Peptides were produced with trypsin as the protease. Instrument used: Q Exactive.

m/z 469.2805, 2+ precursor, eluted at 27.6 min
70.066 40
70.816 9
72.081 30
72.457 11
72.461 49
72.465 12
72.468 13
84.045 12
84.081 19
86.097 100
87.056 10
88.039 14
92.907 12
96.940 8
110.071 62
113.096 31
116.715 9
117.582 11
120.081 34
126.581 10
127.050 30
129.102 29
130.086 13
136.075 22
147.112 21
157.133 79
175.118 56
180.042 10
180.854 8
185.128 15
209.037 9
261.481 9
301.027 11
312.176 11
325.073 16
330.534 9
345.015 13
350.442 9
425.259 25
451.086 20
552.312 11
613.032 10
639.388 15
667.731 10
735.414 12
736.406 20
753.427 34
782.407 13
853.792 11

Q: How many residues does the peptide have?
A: It contains 8 residues.

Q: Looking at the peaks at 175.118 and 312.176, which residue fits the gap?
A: The gap comes to 137.058. The residue that fits is histidine (H), residue mass 137.059.

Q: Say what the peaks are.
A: y1 +R (175.118), y2 +H (312.176), y3 +L (425.259), y5 +TL (639.388), y6 +N (753.427), b2 +AL (185.128), y6-H2O (735.414), y6-NH3 (736.406), a2 (157.133), immonium L/I (86.097), immonium N (87.056), immonium H (110.071)

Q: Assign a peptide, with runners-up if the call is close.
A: ALNTLLHR - 0.99

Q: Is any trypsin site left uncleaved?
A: No missed sites.